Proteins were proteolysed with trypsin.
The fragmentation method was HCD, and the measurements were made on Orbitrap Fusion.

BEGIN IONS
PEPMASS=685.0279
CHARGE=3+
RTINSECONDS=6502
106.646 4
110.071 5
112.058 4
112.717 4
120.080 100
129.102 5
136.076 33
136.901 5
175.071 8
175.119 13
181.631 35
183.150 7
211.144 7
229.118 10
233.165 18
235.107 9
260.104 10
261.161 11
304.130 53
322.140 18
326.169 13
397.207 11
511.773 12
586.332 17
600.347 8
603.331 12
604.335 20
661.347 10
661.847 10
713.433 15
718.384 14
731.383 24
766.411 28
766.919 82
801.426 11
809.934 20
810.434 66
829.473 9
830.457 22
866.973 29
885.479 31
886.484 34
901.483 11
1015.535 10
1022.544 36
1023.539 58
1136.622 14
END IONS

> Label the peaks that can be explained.
175.119 -> y1, 600.347 -> y6, 713.433 -> y7, 885.479 -> y9, 1022.544 -> y10, 511.773 -> y10²⁺, 661.347 -> y13²⁺, 766.411 -> y15²⁺, 809.934 -> y16²⁺, 175.071 -> b2, 322.140 -> b3, 304.130 -> b3-H2O, 183.150 -> int PL-CO, 211.144 -> int PL, 229.118 -> int LD, 233.165 -> int FL-CO, 235.107 -> int SF, 261.161 -> int FL, 326.169 -> int PLD, 397.207 -> int PLDA, 110.071 -> immonium H, 120.080 -> immonium F, 661.847 -> y13²⁺ 13C, 886.484 -> y9 13C

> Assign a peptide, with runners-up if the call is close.
SSFLSPLDALHGDIGALSPR
Assignment confidence: 99%

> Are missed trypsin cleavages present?
Missed cleavages: none.

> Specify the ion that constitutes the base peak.
That's immonium F at m/z 120.080, in other words the immonium ion of phenylalanine.

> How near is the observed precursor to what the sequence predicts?
Error -1.0 ppm vs. calculated m/z 685.0286.